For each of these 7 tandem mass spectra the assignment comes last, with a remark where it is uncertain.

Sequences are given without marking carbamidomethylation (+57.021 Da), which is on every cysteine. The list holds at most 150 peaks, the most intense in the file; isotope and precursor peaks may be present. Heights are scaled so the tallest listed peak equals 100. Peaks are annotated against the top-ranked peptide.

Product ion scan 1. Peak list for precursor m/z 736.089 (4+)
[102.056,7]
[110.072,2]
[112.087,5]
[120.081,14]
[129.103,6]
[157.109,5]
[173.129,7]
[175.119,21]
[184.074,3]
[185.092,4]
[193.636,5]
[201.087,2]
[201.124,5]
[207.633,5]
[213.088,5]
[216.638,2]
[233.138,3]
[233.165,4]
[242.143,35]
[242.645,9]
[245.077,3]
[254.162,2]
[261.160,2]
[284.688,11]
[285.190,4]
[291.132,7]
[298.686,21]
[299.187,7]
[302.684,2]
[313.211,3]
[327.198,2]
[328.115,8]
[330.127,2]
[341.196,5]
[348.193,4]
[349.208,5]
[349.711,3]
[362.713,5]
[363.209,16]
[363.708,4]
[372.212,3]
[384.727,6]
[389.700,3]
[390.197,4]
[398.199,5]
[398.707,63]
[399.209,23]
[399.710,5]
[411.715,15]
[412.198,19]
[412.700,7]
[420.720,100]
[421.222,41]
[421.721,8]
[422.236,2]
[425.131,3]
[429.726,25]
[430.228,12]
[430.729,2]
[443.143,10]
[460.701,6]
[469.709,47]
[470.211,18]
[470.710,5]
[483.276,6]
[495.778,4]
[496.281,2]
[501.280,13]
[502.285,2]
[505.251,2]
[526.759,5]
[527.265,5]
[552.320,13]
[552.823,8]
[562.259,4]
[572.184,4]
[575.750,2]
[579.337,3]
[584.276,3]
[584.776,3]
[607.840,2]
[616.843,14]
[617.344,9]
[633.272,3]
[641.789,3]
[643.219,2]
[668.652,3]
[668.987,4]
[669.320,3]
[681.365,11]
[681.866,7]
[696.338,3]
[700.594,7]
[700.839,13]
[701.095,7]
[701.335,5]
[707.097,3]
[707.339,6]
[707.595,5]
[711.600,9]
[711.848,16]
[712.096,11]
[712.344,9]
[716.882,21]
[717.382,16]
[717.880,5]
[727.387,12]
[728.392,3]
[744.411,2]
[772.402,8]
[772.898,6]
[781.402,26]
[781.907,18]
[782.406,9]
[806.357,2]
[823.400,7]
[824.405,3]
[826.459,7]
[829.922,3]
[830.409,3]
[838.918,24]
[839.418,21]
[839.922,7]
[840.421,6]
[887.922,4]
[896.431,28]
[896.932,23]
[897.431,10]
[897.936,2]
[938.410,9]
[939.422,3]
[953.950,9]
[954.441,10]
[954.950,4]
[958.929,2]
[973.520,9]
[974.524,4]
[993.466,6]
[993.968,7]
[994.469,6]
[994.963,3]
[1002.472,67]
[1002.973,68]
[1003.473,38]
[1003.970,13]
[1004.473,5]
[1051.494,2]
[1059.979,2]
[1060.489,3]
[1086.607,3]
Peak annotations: 102.056 Imm-E, 112.087 Imm-R-NH3, 120.081 Imm-F, 157.109 b2++, 175.119 y1+, 185.092 internal DP-CO, 201.087 internal EA, 207.633 b3++, 213.088 internal DP, 233.165 internal IF-CO, 242.143 b4-H3PO4++, 242.645 b4-H3PO4++ isotope, 245.077 internal ED, 254.162 internal RP, 261.160 internal IF, 291.132 b4++, 298.686 b5-H3PO4++, 299.187 b5-H3PO4++ isotope, 313.211 b2+, 328.115 internal DPD, 341.196 internal SRP, 363.209 b6-H3PO4++, 363.708 b6-H3PO4++ isotope, 412.198 b6++, 412.700 b6++ isotope, 420.720 b7-H3PO4++, 421.222 b7-H3PO4++ isotope, 421.721 b7-H3PO4++ 2nd isotope, 443.143 internal DPDD, 460.701 b7-H2O++, 469.709 b7++, 470.211 b7++ isotope, 470.710 b7++ 2nd isotope, 483.276 b4-H3PO4+, 495.778 y9++, 496.281 y9++ isotope, 501.280 y5+, 502.285 y5+ isotope, 526.759 b9-H3PO4++, 527.265 b9-H3PO4++ isotope, 552.320 y10++, 552.823 y10++ isotope, 572.184 internal PDDDE, 575.750 b9++, 584.276 b10-H3PO4++, 584.776 b10-H3PO4++ isotope, 607.840 y11-H2O++, 616.843 y11++, 617.344 y11++ isotope, 641.789 b11-H3PO4++, 643.219 internal PDDDEA, 668.652 y18+++, 668.987 y18+++ isotope, 669.320 y18+++ 2nd isotope, 681.365 y12++, 681.866 y12++ isotope, 711.600 parent-H3PO4++++, 711.848 parent-H3PO4++++ isotope, 712.096 parent-H3PO4++++ 2nd isotope, 712.344 parent-H3PO4++++ 3rd isotope, 716.882 y13++, 717.382 y13++ isotope, 717.880 y13++ 2nd isotope, 727.387 y7-NH3+, 728.392 y7-NH3+ isotope, 744.411 y7+, 772.402 y14-H2O++, 772.898 y14-H2O++ isotope, 781.402 y14++, 781.907 y14++ isotope, 782.406 y14++ 2nd isotope, 806.357 b6-NH3+, 826.459 y8-NH3+, 829.922 y15-H2O++, 830.409 y15-NH3++, 838.918 y15++, 839.418 y15++ isotope, 839.922 y15++ 2nd isotope, 840.421 y15++ 3rd isotope, 887.922 y16-NH3++, 896.431 y16++, 896.932 y16++ isotope, 897.431 y16++ 2nd isotope, 897.936 y16++ 3rd isotope, 938.410 b7+, 953.950 y17++, 973.520 y9-NH3+, 974.524 y9-NH3+ isotope, 993.466 y18-H2O++, 993.968 y18-H2O++ isotope, 994.469 y18-H2O++ 2nd isotope, 994.963 y18-H2O++ 3rd isotope, 1002.472 y18++, 1002.973 y18++ isotope, 1003.473 y18++ 2nd isotope, 1003.970 y18++ 3rd isotope, 1059.979 y19++, 1060.489 y19++ isotope, 1086.607 y10-NH3+
Peptide call: RRTS(ph)IEDPDDDEAEEIFVSRPTGAR
Certainty: high, 85%
Other candidates: RRT(ph)SIEDPDDDEAEEIFVSRPTGAR [very low, 15%]
Too few site-determining ions to place the modification firmly.

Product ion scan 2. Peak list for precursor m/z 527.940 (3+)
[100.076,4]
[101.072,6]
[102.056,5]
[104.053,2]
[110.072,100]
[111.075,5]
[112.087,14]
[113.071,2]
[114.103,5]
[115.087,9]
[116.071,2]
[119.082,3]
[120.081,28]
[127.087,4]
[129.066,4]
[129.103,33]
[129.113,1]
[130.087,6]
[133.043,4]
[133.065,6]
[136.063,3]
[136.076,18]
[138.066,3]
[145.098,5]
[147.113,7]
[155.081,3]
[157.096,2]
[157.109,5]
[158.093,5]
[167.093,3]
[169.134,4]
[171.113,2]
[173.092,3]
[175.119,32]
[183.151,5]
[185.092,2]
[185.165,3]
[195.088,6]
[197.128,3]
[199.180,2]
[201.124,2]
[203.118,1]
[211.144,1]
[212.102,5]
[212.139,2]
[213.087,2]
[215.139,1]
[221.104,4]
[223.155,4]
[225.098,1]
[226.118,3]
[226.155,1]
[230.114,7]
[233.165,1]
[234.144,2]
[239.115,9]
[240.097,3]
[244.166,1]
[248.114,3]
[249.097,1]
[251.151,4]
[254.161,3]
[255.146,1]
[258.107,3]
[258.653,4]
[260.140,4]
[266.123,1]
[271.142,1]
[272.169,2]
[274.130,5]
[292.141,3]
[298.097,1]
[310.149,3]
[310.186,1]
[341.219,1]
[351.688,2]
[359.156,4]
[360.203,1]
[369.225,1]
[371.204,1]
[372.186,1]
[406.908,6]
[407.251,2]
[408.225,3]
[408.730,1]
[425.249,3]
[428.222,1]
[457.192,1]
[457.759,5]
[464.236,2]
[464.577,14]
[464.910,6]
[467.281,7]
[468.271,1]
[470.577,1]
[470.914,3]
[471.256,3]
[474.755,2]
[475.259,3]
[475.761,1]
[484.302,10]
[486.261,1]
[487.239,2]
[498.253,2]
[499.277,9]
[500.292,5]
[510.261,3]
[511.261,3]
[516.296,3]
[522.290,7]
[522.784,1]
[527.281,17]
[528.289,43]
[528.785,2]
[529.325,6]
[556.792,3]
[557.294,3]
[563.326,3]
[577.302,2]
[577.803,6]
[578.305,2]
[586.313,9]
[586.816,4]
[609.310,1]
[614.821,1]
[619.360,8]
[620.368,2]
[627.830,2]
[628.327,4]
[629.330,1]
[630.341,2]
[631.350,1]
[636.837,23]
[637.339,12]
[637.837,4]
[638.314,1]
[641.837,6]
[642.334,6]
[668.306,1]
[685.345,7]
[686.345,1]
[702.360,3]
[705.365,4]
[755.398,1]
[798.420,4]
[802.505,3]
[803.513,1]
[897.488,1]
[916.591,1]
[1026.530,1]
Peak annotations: 101.072 Imm-Q, 102.056 Imm-E, 110.072 Imm-H, 111.075 Imm-H isotope, 112.087 Imm-R-NH3, 129.113 Imm-R, 145.098 a2+, 155.081 b2-H2O+, 157.109 y1-H2O+, 158.093 y1-NH3+, 171.113 internal LG, 173.092 b2+, 175.119 y1+, 212.102 internal TQ-H2O, 221.104 internal TH-H2O, 230.114 internal TQ, 239.115 internal TH, 240.097 internal QE-H2O, 258.107 internal QE, 258.653 y4++, 292.141 b3-H2O+, 310.149 b3+, 351.688 y6++, 359.156 internal TQE, 408.225 y7++, 408.730 y7++ isotope, 457.759 y8++, 470.577 y12+++, 499.277 y4-NH3+, 516.296 y4+, 522.290 y9++, 577.302 y10-H2O++, 577.803 y10-NH3++, 578.305 y10-NH3++ isotope, 586.313 y10++, 586.816 y10++ isotope, 627.830 y11-H2O++, 628.327 y5-NH3+, 629.330 y5-NH3+ isotope, 636.837 y11++, 637.339 y11++ isotope, 637.837 y11++ 2nd isotope, 668.306 b6+, 685.345 y6-NH3+, 686.345 y6-NH3+ isotope, 702.360 y6+, 705.365 y12++, 798.420 y7-NH3+, 897.488 y8-NH3+, 1026.530 y9-NH3+
Peptide call: ATHTQEVLGEQGRR
Certainty: very high, 99%

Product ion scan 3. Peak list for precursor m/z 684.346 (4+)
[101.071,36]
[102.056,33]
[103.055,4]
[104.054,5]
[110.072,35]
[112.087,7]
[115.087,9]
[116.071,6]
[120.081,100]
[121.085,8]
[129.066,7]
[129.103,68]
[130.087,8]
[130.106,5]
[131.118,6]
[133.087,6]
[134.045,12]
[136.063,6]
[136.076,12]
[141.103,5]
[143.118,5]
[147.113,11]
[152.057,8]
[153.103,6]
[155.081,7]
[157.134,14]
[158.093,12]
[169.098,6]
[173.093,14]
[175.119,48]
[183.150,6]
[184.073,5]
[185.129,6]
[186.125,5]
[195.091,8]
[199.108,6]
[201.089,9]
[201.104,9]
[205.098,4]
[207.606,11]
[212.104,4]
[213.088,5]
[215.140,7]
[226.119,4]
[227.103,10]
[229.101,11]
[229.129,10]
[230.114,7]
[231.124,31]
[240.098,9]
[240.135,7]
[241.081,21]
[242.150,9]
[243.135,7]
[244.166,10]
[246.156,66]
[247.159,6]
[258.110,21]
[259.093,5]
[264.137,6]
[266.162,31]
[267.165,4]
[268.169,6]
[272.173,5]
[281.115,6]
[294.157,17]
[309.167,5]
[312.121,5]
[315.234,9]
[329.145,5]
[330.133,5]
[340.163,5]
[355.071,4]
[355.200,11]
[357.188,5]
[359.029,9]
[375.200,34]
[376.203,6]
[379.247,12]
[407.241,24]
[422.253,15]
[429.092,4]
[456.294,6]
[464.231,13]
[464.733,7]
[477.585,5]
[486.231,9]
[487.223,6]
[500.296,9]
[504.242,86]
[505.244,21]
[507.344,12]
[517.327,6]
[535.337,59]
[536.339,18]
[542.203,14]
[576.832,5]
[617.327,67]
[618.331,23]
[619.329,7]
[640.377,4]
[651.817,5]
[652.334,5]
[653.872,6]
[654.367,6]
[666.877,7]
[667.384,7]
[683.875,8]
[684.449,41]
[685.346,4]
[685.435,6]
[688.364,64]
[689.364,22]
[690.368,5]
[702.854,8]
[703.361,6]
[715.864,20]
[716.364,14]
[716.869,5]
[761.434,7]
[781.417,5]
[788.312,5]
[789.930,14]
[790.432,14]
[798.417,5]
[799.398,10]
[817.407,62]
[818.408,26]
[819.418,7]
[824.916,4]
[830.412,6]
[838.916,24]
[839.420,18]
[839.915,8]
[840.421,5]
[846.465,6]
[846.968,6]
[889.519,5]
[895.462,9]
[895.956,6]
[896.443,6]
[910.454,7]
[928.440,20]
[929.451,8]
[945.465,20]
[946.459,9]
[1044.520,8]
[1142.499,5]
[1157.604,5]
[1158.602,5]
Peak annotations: 101.071 Imm-Q, 102.056 Imm-E, 104.054 Imm-M, 110.072 Imm-H, 112.087 Imm-R-NH3, 157.134 internal AI-CO, 158.093 y1-NH3+, 173.093 internal EA-CO, 175.119 y1+, 185.129 internal AI, 199.108 internal PT, 201.089 internal EA, 201.104 internal PM-CO, 215.140 internal IE-CO, 227.103 internal PE, 229.101 internal PM, 229.129 y2-NH3+, 230.114 internal QE-CO, 240.098 internal QE-H2O, 241.081 internal EE-H2O, 242.150 internal IQ, 243.135 internal IE, 246.156 y2+, 247.159 y2+ isotope, 258.110 internal QE, 259.093 internal EE, 266.162 b2+, 267.165 b2+ isotope, 268.169 b5++, 294.157 internal HGV, 309.167 y5++, 312.121 internal EEA-H2O, 329.145 internal QEA, 330.133 internal EEA, 355.200 internal PEK, 357.188 y3-H2O+, 375.200 y3+, 376.203 y3+ isotope, 407.241 internal HGVI, 422.253 b4+, 464.231 y8-H2O++, 464.733 y8-H2O++ isotope, 486.231 y4-H2O+, 504.242 y4+, 505.244 y4+ isotope, 507.344 a5+, 517.327 b5-H2O+, 535.337 b5+, 536.339 b5+ isotope, 576.832 b11-H3PO4++, 617.327 y5+, 618.331 y5+ isotope, 619.329 y5+ 2nd isotope, 688.364 y6+, 689.364 y6+ isotope, 690.368 y6+ 2nd isotope, 715.864 b13-H2O++, 716.364 b13-H2O++ isotope, 716.869 b13-H2O++ 2nd isotope, 761.434 b7+, 789.930 b15-H3PO4++, 790.432 b15-H3PO4++ isotope, 799.398 y7-H2O+, 817.407 y7+, 818.408 y7+ isotope, 819.418 y7+ 2nd isotope, 830.412 b22+++, 838.916 b15++, 839.420 b15++ isotope, 839.915 b15++ 2nd isotope, 840.421 b15++ 3rd isotope, 846.465 b16-H3PO4++, 846.968 b16-H3PO4++ isotope, 889.519 b8+, 895.462 b16++, 895.956 b16++ isotope, 928.440 y8-NH3+, 929.451 y8-NH3+ isotope, 945.465 y8+, 1157.604 y21-H3PO4++
Peptide call: KHGVIPEKPPS(ph)PTPMIQEAIEEAR
Certainty: low, 60%
Other candidates: KHGVIPEKPPSPT(ph)PMIQEAIEEAR [low, 40%]
Too few site-determining ions to place the modification firmly.

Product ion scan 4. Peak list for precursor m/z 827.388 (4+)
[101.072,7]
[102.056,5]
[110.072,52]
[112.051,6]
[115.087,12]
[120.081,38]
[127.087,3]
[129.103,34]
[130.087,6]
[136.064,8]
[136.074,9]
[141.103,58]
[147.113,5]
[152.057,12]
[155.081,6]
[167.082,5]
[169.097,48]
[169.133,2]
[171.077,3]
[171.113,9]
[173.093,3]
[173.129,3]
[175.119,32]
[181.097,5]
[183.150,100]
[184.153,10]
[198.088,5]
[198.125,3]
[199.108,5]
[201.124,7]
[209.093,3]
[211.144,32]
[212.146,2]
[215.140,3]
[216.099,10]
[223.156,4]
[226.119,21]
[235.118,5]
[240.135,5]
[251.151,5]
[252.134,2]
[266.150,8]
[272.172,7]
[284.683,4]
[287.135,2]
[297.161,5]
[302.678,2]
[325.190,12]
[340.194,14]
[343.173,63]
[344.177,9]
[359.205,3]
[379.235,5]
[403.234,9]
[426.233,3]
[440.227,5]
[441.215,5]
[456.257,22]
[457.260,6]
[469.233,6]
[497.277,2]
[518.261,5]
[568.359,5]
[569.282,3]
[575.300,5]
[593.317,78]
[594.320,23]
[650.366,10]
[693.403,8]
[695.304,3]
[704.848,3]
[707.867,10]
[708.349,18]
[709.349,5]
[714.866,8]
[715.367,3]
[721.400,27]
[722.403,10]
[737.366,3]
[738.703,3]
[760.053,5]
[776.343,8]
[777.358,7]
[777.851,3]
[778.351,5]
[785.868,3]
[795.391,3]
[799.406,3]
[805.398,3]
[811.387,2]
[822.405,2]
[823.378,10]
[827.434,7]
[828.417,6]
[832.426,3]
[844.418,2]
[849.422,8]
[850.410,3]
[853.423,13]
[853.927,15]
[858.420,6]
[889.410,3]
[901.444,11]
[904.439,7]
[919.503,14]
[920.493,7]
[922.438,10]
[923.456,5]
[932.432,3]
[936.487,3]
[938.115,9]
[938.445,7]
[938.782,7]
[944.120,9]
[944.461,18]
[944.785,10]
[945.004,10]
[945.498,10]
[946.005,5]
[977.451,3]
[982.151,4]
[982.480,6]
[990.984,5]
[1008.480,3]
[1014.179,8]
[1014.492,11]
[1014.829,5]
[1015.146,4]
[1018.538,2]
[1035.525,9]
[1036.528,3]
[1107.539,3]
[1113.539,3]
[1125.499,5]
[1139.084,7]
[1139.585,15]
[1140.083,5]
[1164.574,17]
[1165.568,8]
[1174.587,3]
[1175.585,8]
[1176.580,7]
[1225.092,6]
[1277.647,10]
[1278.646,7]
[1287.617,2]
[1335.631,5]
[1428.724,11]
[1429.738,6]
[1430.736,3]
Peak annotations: 101.072 Imm-Q, 102.056 Imm-E, 110.072 Imm-H, 141.103 a2+, 169.097 b2+, 175.119 y1+, 266.150 b3+, 272.172 y2+, 297.161 y5++, 359.205 y3+, 379.235 b4+, 456.257 y4+, 457.260 y4+ isotope, 469.233 internal PIEE, 518.261 y9++, 569.282 y15+++, 575.300 y5-H2O+, 593.317 y5+, 594.320 y5+ isotope, 707.867 y12++, 708.349 y6+, 709.349 y6+ isotope, 823.378 y7+, 844.418 y15-H2O++, 853.423 y15++, 853.927 y15++ isotope, 904.439 y8-H2O+, 922.438 y8+, 1035.525 y9+, 1036.528 y9+ isotope, 1164.574 y10+, 1165.568 y10+ isotope, 1277.647 y11+, 1278.646 y11+ isotope, 1335.631 y24++
Peptide call: PAPIEEGSNT(ph)PGRQSPGHHIELVDDHPSPR
Certainty: low, 45%
Other candidates: PAPIEEGSNTPGRQS(ph)PGHHIELVDDHPSPR [very low, 30%]; PAPIEEGS(ph)NTPGRQSPGHHIELVDDHPSPR [very low, 20%]
Too few site-determining ions to place the modification firmly.

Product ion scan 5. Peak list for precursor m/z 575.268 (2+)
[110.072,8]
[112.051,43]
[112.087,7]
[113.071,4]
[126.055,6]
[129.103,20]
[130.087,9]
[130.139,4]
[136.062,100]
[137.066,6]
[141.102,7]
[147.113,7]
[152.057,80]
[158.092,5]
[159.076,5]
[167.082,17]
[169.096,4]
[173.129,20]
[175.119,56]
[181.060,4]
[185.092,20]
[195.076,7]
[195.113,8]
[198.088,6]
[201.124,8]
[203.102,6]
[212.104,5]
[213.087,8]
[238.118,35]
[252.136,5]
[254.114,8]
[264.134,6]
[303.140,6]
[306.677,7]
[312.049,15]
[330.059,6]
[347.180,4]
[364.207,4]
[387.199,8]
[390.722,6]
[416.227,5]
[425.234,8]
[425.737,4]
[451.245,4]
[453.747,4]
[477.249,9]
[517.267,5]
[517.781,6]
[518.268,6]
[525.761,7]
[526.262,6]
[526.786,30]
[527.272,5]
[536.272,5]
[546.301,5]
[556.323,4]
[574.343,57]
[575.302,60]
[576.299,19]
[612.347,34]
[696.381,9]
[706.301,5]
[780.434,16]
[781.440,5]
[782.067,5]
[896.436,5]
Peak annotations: 112.087 Imm-R-NH3, 158.092 y1-NH3+, 175.119 y1+, 185.092 b2-H2O+, 203.102 b2+, 306.677 y5++, 387.199 y3+, 390.722 y7++, 425.234 y8-H3PO4++, 425.737 y8-H3PO4++ isotope, 612.347 y5+, 780.434 y7+, 781.440 y7+ isotope
Peptide call: TTS(ph)PAPKPDR
Certainty: moderate, 70%
Other candidates: TT(ph)SPAPKPDR [very low, 15%]; T(ph)TSPAPKPDR [very low, 10%]
Too few site-determining ions to place the modification firmly.

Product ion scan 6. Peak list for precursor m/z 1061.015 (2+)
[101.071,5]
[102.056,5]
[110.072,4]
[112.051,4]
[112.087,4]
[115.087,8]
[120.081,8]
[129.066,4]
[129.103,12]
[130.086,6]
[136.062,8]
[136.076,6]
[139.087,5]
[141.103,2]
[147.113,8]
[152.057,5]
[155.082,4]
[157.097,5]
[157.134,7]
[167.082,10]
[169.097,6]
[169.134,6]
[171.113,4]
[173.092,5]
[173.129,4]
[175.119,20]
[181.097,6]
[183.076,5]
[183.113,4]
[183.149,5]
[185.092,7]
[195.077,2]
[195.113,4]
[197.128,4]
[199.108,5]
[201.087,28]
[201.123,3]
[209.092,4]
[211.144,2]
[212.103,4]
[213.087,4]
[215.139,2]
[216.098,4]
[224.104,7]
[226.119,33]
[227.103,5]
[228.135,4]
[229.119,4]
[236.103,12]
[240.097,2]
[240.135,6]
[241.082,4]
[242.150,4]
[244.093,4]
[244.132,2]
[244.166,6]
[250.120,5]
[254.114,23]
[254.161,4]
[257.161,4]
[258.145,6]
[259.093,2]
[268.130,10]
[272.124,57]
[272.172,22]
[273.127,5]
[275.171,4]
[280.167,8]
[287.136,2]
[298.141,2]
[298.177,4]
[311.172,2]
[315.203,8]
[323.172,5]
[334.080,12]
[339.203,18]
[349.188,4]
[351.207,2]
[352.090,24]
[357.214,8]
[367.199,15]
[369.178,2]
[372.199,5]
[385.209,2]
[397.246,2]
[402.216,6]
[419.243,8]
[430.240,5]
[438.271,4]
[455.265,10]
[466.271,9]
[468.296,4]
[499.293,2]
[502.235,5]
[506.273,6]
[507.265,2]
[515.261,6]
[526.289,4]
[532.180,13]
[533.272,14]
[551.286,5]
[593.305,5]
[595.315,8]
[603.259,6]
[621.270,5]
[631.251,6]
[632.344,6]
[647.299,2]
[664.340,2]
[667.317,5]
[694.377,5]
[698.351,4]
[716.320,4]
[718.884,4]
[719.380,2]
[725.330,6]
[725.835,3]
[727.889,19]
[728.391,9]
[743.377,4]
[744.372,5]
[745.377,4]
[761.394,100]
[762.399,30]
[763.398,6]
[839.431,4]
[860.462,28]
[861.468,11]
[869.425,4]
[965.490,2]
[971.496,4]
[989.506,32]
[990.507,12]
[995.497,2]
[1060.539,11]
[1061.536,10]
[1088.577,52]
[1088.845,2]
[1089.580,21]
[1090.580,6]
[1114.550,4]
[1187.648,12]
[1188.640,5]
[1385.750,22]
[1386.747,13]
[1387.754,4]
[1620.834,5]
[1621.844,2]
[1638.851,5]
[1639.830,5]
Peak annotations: 102.056 a1+, 112.087 Imm-R-NH3, 120.081 Imm-F, 141.103 internal PA-CO, 157.097 internal PS-CO, 167.082 internal PS-H2O, 169.097 internal PA, 169.134 internal VP-CO, 171.113 internal PT-CO, 173.092 a2+, 173.129 internal TV-CO, 175.119 y1+, 181.097 internal PT-H2O, 183.076 b2-H2O+, 183.113 internal TV-H2O, 183.149 internal IP-CO, 185.092 internal PS, 197.128 internal VP, 199.108 internal PT, 201.087 b2+, 201.123 internal TV, 211.144 internal IP, 229.119 internal VE, 244.132 a3+, 254.114 b3-H2O+, 272.124 b3+, 273.127 b3+ isotope, 280.167 internal IPS-H2O, 298.177 internal IPS, 334.080 internal PSS(ph)-H2O, 352.090 internal PSS(ph), 357.214 a4+, 367.199 b4-H2O+, 385.209 b4+, 397.246 internal PTVV, 402.216 y3-NH3+, 419.243 y3+, 506.273 y4+, 526.289 internal PTVVE, 551.286 b6-H2O+, 593.305 y5+, 664.340 y6+, 727.889 y14-H3PO4++, 728.391 y14-H3PO4++ isotope, 743.377 y7-H2O+, 744.372 y7-NH3+, 745.377 y7-NH3+ isotope, 761.394 y7+, 762.399 y7+ isotope, 763.398 y7+ 2nd isotope, 860.462 y8+, 861.468 y8+ isotope, 971.496 y9-H2O+, 989.506 y9+, 990.507 y9+ isotope, 1088.577 y10+, 1089.580 y10+ isotope, 1090.580 y10+ 2nd isotope, 1187.648 y11+, 1385.750 y13+, 1386.747 y13+ isotope, 1387.754 y13+ 2nd isotope, 1638.851 y16-H3PO4+
Peptide call: EAAIPSS(ph)PTVVEVPASSPFR
Certainty: moderate, 80%
Other candidates: EAAIPS(ph)SPTVVEVPASSPFR [very low, 15%]
Too few site-determining ions to place the modification firmly.

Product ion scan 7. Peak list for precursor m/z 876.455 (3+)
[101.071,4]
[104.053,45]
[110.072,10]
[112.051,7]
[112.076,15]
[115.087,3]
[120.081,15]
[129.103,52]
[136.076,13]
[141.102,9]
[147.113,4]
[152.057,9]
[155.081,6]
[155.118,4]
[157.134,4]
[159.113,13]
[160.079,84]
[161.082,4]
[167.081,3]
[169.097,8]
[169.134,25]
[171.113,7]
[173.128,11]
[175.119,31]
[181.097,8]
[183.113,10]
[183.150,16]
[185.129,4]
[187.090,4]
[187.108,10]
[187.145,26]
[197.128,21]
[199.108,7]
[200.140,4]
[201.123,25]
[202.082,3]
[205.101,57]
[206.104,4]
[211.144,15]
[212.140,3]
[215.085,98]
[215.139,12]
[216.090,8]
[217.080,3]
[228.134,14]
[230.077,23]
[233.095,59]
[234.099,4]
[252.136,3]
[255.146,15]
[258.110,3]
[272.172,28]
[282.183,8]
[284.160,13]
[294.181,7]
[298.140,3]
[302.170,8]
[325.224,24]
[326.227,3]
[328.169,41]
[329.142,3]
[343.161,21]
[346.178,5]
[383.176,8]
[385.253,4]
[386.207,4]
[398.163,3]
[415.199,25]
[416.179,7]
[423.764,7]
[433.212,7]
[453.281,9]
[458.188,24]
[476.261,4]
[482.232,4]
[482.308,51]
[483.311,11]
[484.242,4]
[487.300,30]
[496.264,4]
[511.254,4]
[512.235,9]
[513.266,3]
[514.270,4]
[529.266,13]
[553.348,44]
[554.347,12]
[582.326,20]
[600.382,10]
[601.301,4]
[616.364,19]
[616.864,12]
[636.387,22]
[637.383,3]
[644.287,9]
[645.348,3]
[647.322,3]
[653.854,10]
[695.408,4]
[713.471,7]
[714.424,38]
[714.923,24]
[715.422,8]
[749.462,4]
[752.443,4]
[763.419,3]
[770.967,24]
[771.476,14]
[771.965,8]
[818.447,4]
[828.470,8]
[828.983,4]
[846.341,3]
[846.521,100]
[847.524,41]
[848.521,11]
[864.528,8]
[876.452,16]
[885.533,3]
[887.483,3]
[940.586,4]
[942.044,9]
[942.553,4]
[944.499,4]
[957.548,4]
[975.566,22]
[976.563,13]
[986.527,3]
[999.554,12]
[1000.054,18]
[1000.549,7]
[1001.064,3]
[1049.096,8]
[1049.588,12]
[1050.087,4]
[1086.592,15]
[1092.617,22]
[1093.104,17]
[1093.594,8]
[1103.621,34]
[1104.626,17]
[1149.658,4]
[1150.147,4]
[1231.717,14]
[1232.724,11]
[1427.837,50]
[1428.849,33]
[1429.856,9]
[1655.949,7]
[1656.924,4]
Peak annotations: 101.071 Imm-Q, 104.053 Imm-M, 141.102 internal AP-CO, 159.113 internal SV-CO, 169.097 internal AP, 169.134 internal PV-CO, 173.128 internal LS-CO, 175.119 y1+, 183.113 internal LS-H2O, 183.150 internal LP-CO, 187.108 internal SV, 187.145 internal TL-CO, 197.128 internal PV, 200.140 internal NI-CO, 201.123 internal LS, 202.082 internal DN-CO, 205.101 a2+, 206.104 a2+ isotope, 211.144 internal LP, 215.085 b2-H2O+, 215.139 internal TL, 216.090 b2-H2O+ isotope, 228.134 internal NI, 230.077 internal DN, 233.095 b2+, 234.099 b2+ isotope, 255.146 y2-NH3+, 258.110 internal QE, 272.172 y2+, 282.183 internal APL, 284.160 internal TLS-H2O, 302.170 internal TLS, 325.224 internal PVK, 326.227 internal PVK isotope, 328.169 b3-H2O+, 343.161 internal DNI, 346.178 b3+, 385.253 y3+, 415.199 b4-H2O+, 416.179 internal SVDN, 423.764 y8-H3PO4++, 433.212 b4+, 453.281 internal PVKQ, 458.188 internal DNID, 482.308 y4+, 483.311 y4+ isotope, 514.270 b5-H2O+, 553.348 y5+, 554.347 y5+ isotope, 582.326 internal PVKQE, 601.301 y10++, 616.364 y11-H3PO4++, 616.864 y11-H3PO4++ isotope, 636.387 y6-H3PO4+, 714.424 y13-H3PO4++, 714.923 y13-H3PO4++ isotope, 715.422 y13-H3PO4++ 2nd isotope, 749.462 y7-H3PO4+, 763.419 y13++, 770.967 y14-H3PO4++, 828.470 y15-H3PO4++, 846.521 y8-H3PO4+, 847.524 y8-H3PO4+ isotope, 848.521 y8-H3PO4+ 2nd isotope, 876.452 parent+++, 942.044 y17-H3PO4++, 942.553 y17-H3PO4++ isotope, 944.499 y8+, 975.566 y9-H3PO4+, 976.563 y9-H3PO4+ isotope, 999.554 y18-H3PO4++, 1000.054 y18-H3PO4++ isotope, 1000.549 y18-H3PO4++ 2nd isotope, 1049.096 y19-H3PO4++, 1092.617 y20-H3PO4++, 1103.621 y10-H3PO4+, 1104.626 y10-H3PO4+ isotope, 1231.717 y11-H3PO4+, 1232.724 y11-H3PO4+ isotope, 1427.837 y13-H3PO4+, 1428.849 y13-H3PO4+ isotope, 1429.856 y13-H3PO4+ 2nd isotope, 1655.949 y15-H3PO4+
Peptide call: MTLSVDNIDLPVKQEPLT(ph)APLPR
Certainty: very high, 99%

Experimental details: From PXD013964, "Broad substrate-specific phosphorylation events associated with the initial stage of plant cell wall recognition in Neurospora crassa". The sample analysed here came from Neurospora crassa. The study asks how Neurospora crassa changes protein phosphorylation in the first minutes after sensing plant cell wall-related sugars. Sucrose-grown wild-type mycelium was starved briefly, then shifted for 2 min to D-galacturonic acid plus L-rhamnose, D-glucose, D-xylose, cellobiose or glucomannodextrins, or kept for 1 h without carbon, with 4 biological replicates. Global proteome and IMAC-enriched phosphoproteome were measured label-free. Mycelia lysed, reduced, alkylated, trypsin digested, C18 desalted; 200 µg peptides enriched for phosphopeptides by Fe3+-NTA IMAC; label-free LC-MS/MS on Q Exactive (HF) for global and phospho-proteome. Digested with trypsin.